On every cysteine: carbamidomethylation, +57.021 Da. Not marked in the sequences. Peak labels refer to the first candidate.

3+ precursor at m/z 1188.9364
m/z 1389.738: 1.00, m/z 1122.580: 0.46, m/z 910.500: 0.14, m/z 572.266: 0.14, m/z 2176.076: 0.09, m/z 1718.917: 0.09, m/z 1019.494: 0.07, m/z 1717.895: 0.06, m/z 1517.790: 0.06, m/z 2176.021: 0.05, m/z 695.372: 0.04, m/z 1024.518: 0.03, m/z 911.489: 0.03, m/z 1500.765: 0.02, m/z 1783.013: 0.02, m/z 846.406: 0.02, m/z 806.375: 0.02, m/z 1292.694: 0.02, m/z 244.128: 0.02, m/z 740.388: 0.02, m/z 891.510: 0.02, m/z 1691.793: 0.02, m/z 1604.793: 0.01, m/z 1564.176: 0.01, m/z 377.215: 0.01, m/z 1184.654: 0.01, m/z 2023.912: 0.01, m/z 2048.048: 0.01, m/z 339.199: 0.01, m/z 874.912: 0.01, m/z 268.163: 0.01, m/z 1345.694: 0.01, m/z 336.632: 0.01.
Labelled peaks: {"y3 +TTR": 377.22, "y6 +YTV": 740.39, "y8 +GI": 910.50, "y10 +PD": 1122.58, "y12 +GL": 1292.69, "y13 +P": 1389.74, "y13++": 695.37, "y14 +Q": 1517.79, "y16 +SL": 1717.90, "b5": 572.27, "b7 +PH": 806.38, "b9 +NV": 1019.49, "b16": 1691.79, "b16++": 846.41, "b17++ +G": 874.91, "b20++ +VSL": 1024.52, "b21 +Q": 2176.08, "y14-NH3": 1500.77, "internal DK": 244.13}
Sequences that fit:
1. VDKNDPHNVGGDTQTLGVSLQPGLPDGIYTVTTR, probability 90%
Mods: none; Monoisotopic mass: 3563.7856 Da; Explained intensity: 87%; Backbone bonds with an ion: 13 of 33; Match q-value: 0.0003; Source protein: Copper resistance protein CopC/CopD (NVIE_014310, A0A060HR63); Position in protein: 82-115; Measured neutral mass: 3563.787 Da

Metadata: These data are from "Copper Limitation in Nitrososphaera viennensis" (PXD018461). The sample was prepared from Nitrososphaera viennensis EN76. The enzyme used for digestion was trypsin. Data acquired on Q Exactive Plus. Fragments with a clear isotope pattern were recalculated as singly charged ions.